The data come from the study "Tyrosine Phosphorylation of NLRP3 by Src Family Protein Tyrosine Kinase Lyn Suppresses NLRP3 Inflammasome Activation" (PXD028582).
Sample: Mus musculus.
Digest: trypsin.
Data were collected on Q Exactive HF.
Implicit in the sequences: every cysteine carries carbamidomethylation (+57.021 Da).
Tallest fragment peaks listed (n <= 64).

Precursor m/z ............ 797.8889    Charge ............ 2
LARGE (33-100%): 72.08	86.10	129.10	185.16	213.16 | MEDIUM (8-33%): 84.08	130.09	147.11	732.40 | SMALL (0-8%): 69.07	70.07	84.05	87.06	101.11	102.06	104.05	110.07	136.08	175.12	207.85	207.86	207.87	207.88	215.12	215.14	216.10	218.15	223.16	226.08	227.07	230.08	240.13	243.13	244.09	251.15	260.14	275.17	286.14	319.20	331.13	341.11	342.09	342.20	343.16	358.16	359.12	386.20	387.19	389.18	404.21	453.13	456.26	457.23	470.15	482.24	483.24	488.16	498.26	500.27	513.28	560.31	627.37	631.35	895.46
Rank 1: VIEDNEYTAREGAK (prob. 0.99)
Formula: C67H107N19O26
Calculated monoisotopic mass: 1593.7635 Da
Error: -0.1 ppm
Share of listed intensity explained: 83%
Bonds covered: 11 of 13
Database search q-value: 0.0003
From protein: Tyrosine-protein kinase Lyn (Lyn, P25911)
Order taken from the database: V1-I2, N5-E6
Assigned peaks: Imm-V = 72.08 | Imm-E-H2O = 84.05 | Imm-K-NH3 = 84.08 | Imm-L/I = 86.10 | Imm-N = 87.06 | Imm-K = 101.11 | Imm-E = 102.06 | y1-H2O = 129.10 | y1-NH3 = 130.09 | Imm-Y = 136.08 | y1 = 147.11 | a2 = 185.16 | b2 = 213.16 | internal-IE-CO = 215.14 | internal-NE-CO = 216.10 | y2 = 218.15 | internal-NE-H2O = 226.08 | internal-DN = 230.08 | internal-IE = 243.13 | internal-NE = 244.09 | y3 = 275.17 | internal-EDN-H2O = 341.11 | b3 = 342.20 | internal-IED = 358.16 | internal-EDN = 359.12 | y4-H2O = 386.20 | y4-NH3 = 387.19 | y4 = 404.21 | b4 = 457.23 | internal-EDNE = 488.16 | y5 = 560.31 | y6 = 631.35 | y7 = 732.40 | y8 = 895.46